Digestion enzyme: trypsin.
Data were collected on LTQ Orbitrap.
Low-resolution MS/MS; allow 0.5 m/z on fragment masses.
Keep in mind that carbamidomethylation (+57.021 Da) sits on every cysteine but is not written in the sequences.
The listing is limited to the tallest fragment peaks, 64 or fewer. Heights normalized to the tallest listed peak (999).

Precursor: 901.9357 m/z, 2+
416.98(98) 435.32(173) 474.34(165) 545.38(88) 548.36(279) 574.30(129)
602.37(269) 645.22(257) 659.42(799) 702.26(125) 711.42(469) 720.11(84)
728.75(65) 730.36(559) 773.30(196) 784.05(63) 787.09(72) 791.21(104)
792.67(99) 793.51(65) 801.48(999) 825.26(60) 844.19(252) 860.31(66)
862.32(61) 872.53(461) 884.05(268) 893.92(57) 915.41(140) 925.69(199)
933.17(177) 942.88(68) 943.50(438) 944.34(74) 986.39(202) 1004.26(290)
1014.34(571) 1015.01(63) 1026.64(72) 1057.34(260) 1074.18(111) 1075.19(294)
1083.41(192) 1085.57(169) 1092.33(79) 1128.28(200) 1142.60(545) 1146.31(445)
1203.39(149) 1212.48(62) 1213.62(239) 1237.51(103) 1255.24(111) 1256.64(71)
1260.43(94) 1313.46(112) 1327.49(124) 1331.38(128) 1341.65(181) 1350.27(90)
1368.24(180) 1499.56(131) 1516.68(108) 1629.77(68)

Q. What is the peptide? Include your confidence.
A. SLFQDEGTTLYLMER
P(correct): 0.99
Alternative assignments: none close

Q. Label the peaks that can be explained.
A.
y5	711.42
y4	548.36
y7	925.69
y9	1083.41
y3	435.32
b13	1499.56
b5-NH3	574.30
b6-H2O	702.26
y11	1327.49
b11-H2O	1237.51
y8	1026.64
b8-H2O	860.31
y12^2	728.75
y10	1212.48

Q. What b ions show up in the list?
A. b13.

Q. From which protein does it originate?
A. Pyriform spidroin 1A variant 1 (PySp1A1, A0A8X6UPQ1), residues 26 to 40.

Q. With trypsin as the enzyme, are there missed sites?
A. Zero missed sites.